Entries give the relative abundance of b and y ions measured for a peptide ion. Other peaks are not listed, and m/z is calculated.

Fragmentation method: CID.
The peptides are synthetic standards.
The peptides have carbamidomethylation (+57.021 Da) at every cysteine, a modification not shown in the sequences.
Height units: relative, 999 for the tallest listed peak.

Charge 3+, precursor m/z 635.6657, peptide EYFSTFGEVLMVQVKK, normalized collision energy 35
251.671 -- 2 y4(2+)
275.208 -- 36 y2
293.113 -- 14 b2
301.205 -- 4 y5(2+)
374.276 -- 3 y3
423.267 -- 31 y7(2+)
440.182 -- 4 b3
502.335 -- 11 y4
527.214 -- 5 b4
537.323 -- 10 y9(2+)
565.834 -- 200 y10(2+)
601.403 -- 15 y5
628.261 -- 13 b5
639.368 -- 16 y11(2+)
689.892 -- 554 y12(2+)
732.444 -- 34 y6
733.408 -- 999 y13(2+)
806.942 -- 370 y14(2+)
832.351 -- 22 b7
845.528 -- 40 y7
879.942 -- 5 b15(2+)
888.474 -- 5 y15(2+)
944.596 -- 7 y8
1060.462 -- 2 b9
1073.639 -- 1 y9
1130.660 -- 2 y10
1173.546 -- 1 b10
1630.782 -- 1 b14

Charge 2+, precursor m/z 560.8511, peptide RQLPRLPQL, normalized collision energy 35
260.160 -- 59 y2
285.167 -- 52 b2
326.206 -- 296 b5(2+)
357.213 -- 411 y3
362.229 -- 8 y6(2+)
382.748 -- 173 b6(2+)
398.251 -- 225 b3
418.771 -- 9 y7(2+)
431.275 -- 73 b7(2+)
470.297 -- 124 y4
495.304 -- 999 b4
626.398 -- 15 y5
651.405 -- 98 b5
723.451 -- 331 y6
764.489 -- 46 b6
836.535 -- 277 y7
861.542 -- 16 b7
964.594 -- 380 y8
989.600 -- 31 b8

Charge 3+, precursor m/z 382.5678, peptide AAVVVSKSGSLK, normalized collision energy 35
130.602 -- 1 y2(2+)
143.081 -- 112 b2
147.113 -- 4 y1
174.118 -- 1 y3(2+)
202.629 -- 3 y4(2+)
242.150 -- 44 b3
246.145 -- 2 y5(2+)
260.197 -- 1 y2
310.192 -- 7 y6(2+)
328.211 -- 19 b7(2+)
341.218 -- 19 b4
347.229 -- 5 y3
353.708 -- 22 y7(2+)
371.727 -- 9 b8(2+)
400.237 -- 2 b9(2+)
403.243 -- 134 y8(2+)
404.250 -- 15 y4
440.287 -- 8 b5
443.753 -- 10 b10(2+)
452.777 -- 364 y9(2+)
491.282 -- 31 y5
500.295 -- 5 b11(2+)
502.311 -- 999 y10(2+)
527.319 -- 3 b6
537.830 -- 199 y11(2+)
619.377 -- 2 y6
655.414 -- 1 b7
706.409 -- 6 y7
742.446 -- 1 b8
799.467 -- 1 b9
805.478 -- 8 y8
886.499 -- 1 b10
904.546 -- 1 y9

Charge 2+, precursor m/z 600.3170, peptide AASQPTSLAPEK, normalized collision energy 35
230.114 -- 24 b3
276.155 -- 5 y2
322.684 -- 5 y6(2+)
358.172 -- 108 b4
373.208 -- 333 y3
421.735 -- 36 y8(2+)
444.245 -- 170 y4
455.225 -- 5 b5
485.764 -- 44 y9(2+)
529.280 -- 240 y10(2+)
556.273 -- 19 b6
557.329 -- 27 y5
564.798 -- 22 y11(2+)
643.305 -- 12 b7
644.361 -- 32 y6
745.409 -- 29 y7
756.389 -- 93 b8
827.426 -- 210 b9
842.462 -- 999 y8
924.479 -- 4 b10
970.520 -- 25 y9
1053.521 -- 21 b11
1057.552 -- 33 y10
1128.589 -- 1 y11

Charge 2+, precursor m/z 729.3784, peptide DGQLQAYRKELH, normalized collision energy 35
269.161 -- 83 y2
301.114 -- 95 b3
398.203 -- 36 y3
414.198 -- 55 b4
423.235 -- 5 y6(2+)
522.783 -- 26 y8(2+)
526.298 -- 62 y4
530.780 -- 14 b9(2+)
542.257 -- 20 b5
579.325 -- 81 y9(2+)
595.302 -- 124 b10(2+)
613.294 -- 47 b6
643.354 -- 68 y10(2+)
671.865 -- 999 y11(2+)
682.399 -- 121 y5
776.357 -- 26 b7
845.463 -- 156 y6
916.500 -- 249 y7
932.458 -- 99 b8
1044.558 -- 161 y8
1060.553 -- 142 b9
1157.643 -- 50 y9
1189.596 -- 246 b10
1285.701 -- 48 y10
1302.680 -- 483 b11
1342.723 -- 1 y11

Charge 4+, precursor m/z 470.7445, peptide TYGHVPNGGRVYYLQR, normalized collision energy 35
152.092 -- 1 y2(2+)
175.119 -- 4 y1
208.634 -- 2 y3(2+)
230.103 -- 1 b4(2+)
265.118 -- 38 b2
279.637 -- 7 b5(2+)
290.166 -- 2 y4(2+)
303.178 -- 9 y2
322.140 -- 1 b3
328.164 -- 4 b6(2+)
347.174 -- 1 b10(3+)
352.198 -- 1 y8(3+)
371.205 -- 6 y9(3+)
380.197 -- 4 b11(3+)
385.185 -- 9 b7(2+)
409.219 -- 32 y10(3+)
413.696 -- 6 b8(2+)
416.262 -- 12 y3
441.570 -- 255 y11(3+)
459.199 -- 39 b4
488.905 -- 2 b13(3+)
499.283 -- 1 y7(2+)
520.257 -- 19 b10(2+)
520.279 -- 19 y13(3+)
526.600 -- 3 b14(3+)
527.793 -- 25 y8(2+)
539.287 -- 999 y14(3+)
556.304 -- 27 y9(2+)
558.267 -- 46 b5
569.791 -- 5 b11(2+)
579.325 -- 7 y4
593.641 -- 271 y15(3+)
613.325 -- 48 y10(2+)
651.323 -- 8 b12(2+)
655.320 -- 2 b6
661.852 -- 190 y11(2+)
711.386 -- 49 y12(2+)
732.855 -- 13 b13(2+)
742.388 -- 2 y5
769.363 -- 1 b7
779.916 -- 1 y13(2+)
808.426 -- 1 y14(2+)
826.384 -- 1 b8
841.457 -- 1 y6
889.958 -- 1 y15(2+)
1039.507 -- 1 b10

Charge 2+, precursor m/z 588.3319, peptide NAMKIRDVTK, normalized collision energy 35
186.087 -- 145 b2
248.160 -- 248 y2
317.128 -- 373 b3
347.229 -- 586 y3
366.224 -- 43 y6(2+)
415.221 -- 199 b7(2+)
430.272 -- 145 y7(2+)
445.223 -- 351 b4
462.256 -- 218 y4
464.755 -- 107 b8(2+)
495.792 -- 999 y8(2+)
515.279 -- 643 b9(2+)
531.310 -- 790 y9(2+)
558.307 -- 405 b5
618.357 -- 408 y5
714.408 -- 325 b6
731.441 -- 951 y6
829.435 -- 929 b7
859.536 -- 679 y7
928.503 -- 599 b8
990.576 -- 376 y8
1029.551 -- 515 b9
1061.614 -- 44 y9